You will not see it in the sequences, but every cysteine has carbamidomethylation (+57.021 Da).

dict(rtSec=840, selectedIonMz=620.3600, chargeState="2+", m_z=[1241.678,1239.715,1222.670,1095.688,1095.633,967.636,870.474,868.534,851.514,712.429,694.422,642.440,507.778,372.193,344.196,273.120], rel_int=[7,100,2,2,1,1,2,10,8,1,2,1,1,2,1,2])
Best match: SGAGVPEVVLRR 90%
Molecular formula: C53H94N18O16 | Monoisotopic mass: 1238.7095 Da | Intensity explained: 85% | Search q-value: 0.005 | Protein: Nicastrin (Ncstn, P57716) | Order not fixed by the main ion series: S1-G4, P6-E7, V8-R12
Fragment ions: 1239.715 (parent), 868.534 (y(7)), 851.514 (y(7)-NH3), 273.120 (b(4)), 372.193 (b(5)), 642.440 (y(5))

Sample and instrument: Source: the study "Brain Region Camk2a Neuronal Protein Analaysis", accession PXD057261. Sample organism: Mus musculus. Sample conditions: extract: BONCAT-labelled protein enrichment (DBCO beads). The proteins were cleaved with trypsin. Acquisition instrument: timsTOF Pro.